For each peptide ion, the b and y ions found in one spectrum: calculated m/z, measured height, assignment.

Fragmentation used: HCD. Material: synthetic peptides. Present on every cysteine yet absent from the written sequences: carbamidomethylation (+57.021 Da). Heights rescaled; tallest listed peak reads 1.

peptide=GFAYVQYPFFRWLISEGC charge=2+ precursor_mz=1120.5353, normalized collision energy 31
179.05 | 0.379 [y1+] / 205.10 | 0.364 [b2+] / 236.07 | 0.626 [y2+]
276.13 | 0.844 [b3+] / 365.11 | 0.078 [y3+] / 439.20 | 0.222 [b4+]
452.14 | 0.132 [y4+] / 538.27 | 0.119 [b5+] / 1020.49 | 0.087 [y8+]
1167.56 | 0.079 [y9+] / 1314.63 | 0.071 [y10+] / 1411.68 | 1.000 [y11+]
1574.75 | 0.327 [y12+] / 1675.84 | 0.078 [b13+] / 1702.80 | 0.198 [y13+]
1801.87 | 0.114 [y14+] / 1875.96 | 0.076 [b15+]

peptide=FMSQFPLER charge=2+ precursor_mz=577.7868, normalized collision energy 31
175.12 | 0.072 [y1+] / 257.65 | 0.016 [y4++] / 279.12 | 0.142 [b2+]
304.16 | 0.016 [y2+] / 331.19 | 0.005 [y5++] / 366.15 | 0.030 [b3+]
417.25 | 0.015 [y3+] / 494.21 | 0.024 [b4+] / 504.25 | 0.004 [y8++]
514.30 | 0.459 [y4+] / 641.28 | 0.010 [b5+] / 661.37 | 0.372 [y5+]
789.43 | 0.127 [y6+] / 876.46 | 1.000 [y7+] / 1007.50 | 0.095 [y8+]

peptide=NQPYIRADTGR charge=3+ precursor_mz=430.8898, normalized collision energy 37
175.12 | 0.226 [y1+] / 232.14 | 0.037 [y2+] / 243.11 | 0.094 [b2+]
333.19 | 0.792 [y3+] / 338.18 | 0.155 [y6++] / 386.71 | 0.010 [b6++]
394.72 | 0.308 [y7++] / 448.22 | 0.067 [y4+] / 476.25 | 0.692 [y8++]
519.25 | 0.190 [y5+] / 524.78 | 1.000 [y9++] / 588.81 | 0.011 [y10++]
616.31 | 0.016 [b5+] / 675.35 | 0.003 [y6+] / 772.41 | 0.062 [b6+]
788.44 | 0.005 [y7+]

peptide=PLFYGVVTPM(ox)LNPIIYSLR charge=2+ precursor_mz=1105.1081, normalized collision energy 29
175.12 | 0.112 [y1+] / 211.14 | 0.468 [b2+] / 358.21 | 0.564 [b3+]
375.24 | 0.119 [y3+] / 521.28 | 0.224 [b4+] / 538.30 | 0.247 [y4+]
578.30 | 0.380 [b5+] / 651.38 | 0.118 [y5+] / 666.87 | 0.079 [y11++]
677.37 | 0.666 [b6+] / 776.43 | 0.414 [b7+] / 861.52 | 0.218 [y7+]
877.48 | 0.415 [b8+] / 975.56 | 0.161 [y8+] / 1332.73 | 1.000 [y11+]
1348.70 | 0.061 [b12+] / 1433.78 | 0.602 [y12+] / 1532.85 | 0.465 [y13+]
1631.92 | 0.059 [y14+] / 1688.94 | 0.148 [y15+]

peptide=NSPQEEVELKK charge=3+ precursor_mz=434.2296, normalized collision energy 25
147.11 | 0.045 [y1+] / 194.65 | 0.009 [y3++] / 202.08 | 0.159 [b2+]
259.17 | 0.012 [y4++] / 275.21 | 0.026 [y2+] / 299.14 | 0.007 [b3+]
308.71 | 0.048 [y5++] / 373.23 | 0.012 [y6++] / 388.29 | 0.047 [y3+]
427.19 | 0.003 [b4+] / 437.75 | 0.026 [y7++] / 501.78 | 0.049 [y8++]
517.33 | 0.101 [y4+] / 550.30 | 1.000 [y9++] / 556.24 | 0.008 [b5+]
577.79 | 0.002 [b10++] / 593.82 | 0.143 [y10++] / 616.40 | 0.057 [y5+]
685.28 | 0.010 [b6+] / 745.45 | 0.028 [y6+] / 874.49 | 0.079 [y7+]
1002.55 | 0.025 [y8+]

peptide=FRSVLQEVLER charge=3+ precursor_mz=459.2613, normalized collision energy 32
175.12 | 0.456 [y1+] / 209.13 | 0.040 [y3++] / 258.66 | 0.101 [y4++]
302.18 | 0.077 [b5++] / 304.16 | 0.290 [y2+] / 366.21 | 0.108 [b6++]
391.21 | 0.091 [b3+] / 417.25 | 1.000 [y3+] / 430.73 | 0.097 [b7++]
490.28 | 0.841 [b4+] / 516.31 | 0.808 [y4+] / 603.36 | 0.818 [b5+]
645.36 | 0.832 [y5+] / 731.42 | 0.253 [b6+] / 773.42 | 0.233 [y6+]
860.46 | 0.275 [b7+]

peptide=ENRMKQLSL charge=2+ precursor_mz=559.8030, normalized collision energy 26
132.10 | 0.118 [y1+] / 219.13 | 0.645 [y2+] / 332.22 | 0.144 [y3+]
394.20 | 0.282 [b6++] / 400.19 | 0.082 [b3+] / 450.74 | 1.000 [b7++]
460.28 | 0.067 [y4+] / 494.26 | 0.868 [b8++] / 495.28 | 0.450 [y8++]
531.23 | 0.143 [b4+] / 659.33 | 0.409 [b5+] / 787.39 | 0.413 [b6+]
900.47 | 0.404 [b7+] / 987.50 | 0.067 [b8+]

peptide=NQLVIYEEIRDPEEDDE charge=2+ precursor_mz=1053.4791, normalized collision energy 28
148.06 | 0.032 [y1+] / 243.11 | 1.000 [b2+] / 263.09 | 0.026 [y2+]
356.19 | 0.997 [b3+] / 455.26 | 0.458 [b4+] / 568.35 | 0.096 [b5+]
731.41 | 0.018 [b6+] / 733.25 | 0.111 [y6+] / 848.28 | 0.048 [y7+]
989.49 | 0.058 [b8+] / 1004.38 | 0.204 [y8+] / 1117.46 | 0.195 [y9+]
1246.51 | 0.170 [y10+] / 1258.68 | 0.103 [b10+] / 1373.71 | 0.101 [b11+]
1375.55 | 0.215 [y11+] / 1538.61 | 0.504 [y12+] / 1599.80 | 0.030 [b13+]
1651.70 | 0.467 [y13+] / 1750.77 | 0.189 [y14+] / 1863.85 | 0.068 [y15+]

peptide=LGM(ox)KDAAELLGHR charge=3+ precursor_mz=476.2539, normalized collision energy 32
156.59 | 0.028 [y2++] / 171.11 | 0.040 [b2+] / 175.12 | 0.225 [y1+]
185.10 | 0.044 [y3++] / 241.65 | 0.131 [y4++] / 298.19 | 0.064 [y5++]
312.18 | 0.086 [y2+] / 316.66 | 0.014 [b6++] / 318.15 | 0.028 [b3+]
352.18 | 0.064 [b7++] / 362.71 | 0.009 [y6++] / 369.20 | 1.000 [y3+]
398.23 | 0.018 [y7++] / 416.70 | 0.073 [b8++] / 446.24 | 0.014 [b4+]
473.24 | 0.026 [b9++] / 482.28 | 0.814 [y4+] / 491.26 | 0.012 [y9++]
555.31 | 0.077 [y10++] / 561.27 | 0.032 [b5+] / 595.37 | 0.321 [y5+]
628.82 | 0.020 [y11++] / 632.31 | 0.062 [b6+] / 657.34 | 0.098 [y12++]
703.34 | 0.122 [b7+] / 724.41 | 0.144 [y6+] / 795.45 | 0.045 [y7+]
832.39 | 0.294 [b8+] / 866.48 | 0.051 [y8+] / 945.47 | 0.095 [b9+]
981.51 | 0.064 [y9+] / 1109.61 | 0.017 [y10+]